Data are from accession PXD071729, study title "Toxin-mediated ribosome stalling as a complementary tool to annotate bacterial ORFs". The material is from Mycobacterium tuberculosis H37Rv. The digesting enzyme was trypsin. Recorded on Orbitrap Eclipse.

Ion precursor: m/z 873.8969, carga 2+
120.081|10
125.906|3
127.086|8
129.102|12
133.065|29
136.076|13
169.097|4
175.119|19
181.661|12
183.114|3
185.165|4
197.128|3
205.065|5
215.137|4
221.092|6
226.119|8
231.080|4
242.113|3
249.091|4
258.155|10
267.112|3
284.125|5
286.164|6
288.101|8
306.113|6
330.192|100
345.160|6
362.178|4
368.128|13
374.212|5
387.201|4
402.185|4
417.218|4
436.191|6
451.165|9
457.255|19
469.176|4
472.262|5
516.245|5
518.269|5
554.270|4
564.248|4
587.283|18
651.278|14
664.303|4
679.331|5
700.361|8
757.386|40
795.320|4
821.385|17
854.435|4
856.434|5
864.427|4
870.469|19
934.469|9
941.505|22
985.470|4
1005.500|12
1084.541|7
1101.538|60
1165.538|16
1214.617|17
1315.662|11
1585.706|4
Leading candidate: YGM(+15.99)TLC(+57.02)ALGIAEEM(+15.99)R (confidence 0.99)
Modifications: oxidation on M3, carbamidomethylation on C6 and oxidation on M14
Molecular formula: C72H119N19O25S3
Calculated mass: 1745.7787 Da
Bonds covered: 9 of 14
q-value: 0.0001
Species: Mycobacterium tuberculosis
Observed mass: 1745.779 Da
Order not fixed by the main ion series: Y1-G2, G9-I10, A11-M14
Fragment annotation:
120.081|10 <?>
125.906|3 <?>
127.086|8 <?>
129.102|12 <?>
133.065|29 <?>
136.076|13 <imm Y>
169.097|4 <?>
175.119|19 <y1>
181.661|12 <?>
183.114|3 <?>
185.165|4 <?>
197.128|3 <?>
205.065|5 <?>
215.137|4 <?>
221.092|6 <b2>
226.119|8 <?>
231.080|4 <?>
242.113|3 <?>
249.091|4 <?>
258.155|10 <y2-CH4SO>
267.112|3 <?>
284.125|5 <?>
286.164|6 <?>
288.101|8 <internal-GM(+15.99)T-H2O>
306.113|6 <internal-GM(+15.99)T>
330.192|100 <?>
345.160|6 <internal-LC(+57.02)A>
362.178|4 <internal-M(+15.99)TL>
368.128|13 <b3>
374.212|5 <?>
387.201|4 <y3-CH4SO>
402.185|4 <?>
417.218|4 <?>
436.191|6 <?>
451.165|9 <b4-H2O>
457.255|19 <?>
469.176|4 <b4>
472.262|5 <?>
516.245|5 <y4-CH4SO>
518.269|5 <?>
554.270|4 <?>
564.248|4 <b5-H2O>
587.283|18 <y5-CH4SO>
651.278|14 <y5>
664.303|4 <?>
679.331|5 <?>
700.361|8 <y6-CH4SO>
757.386|40 <y7-CH4SO>
795.320|4 <b7-H2O>
821.385|17 <y7>
854.435|4 <?>
856.434|5 <?>
864.427|4 <?>
870.469|19 <y8-CH4SO>
934.469|9 <y8>
941.505|22 <y9-CH4SO>
985.470|4 <?>
1005.500|12 <y9>
1084.541|7 <?>
1101.538|60 <y10-CH4SO>
1165.538|16 <y10>
1214.617|17 <y11-CH4SO>
1315.662|11 <y12-CH4SO>
1585.706|4 <?>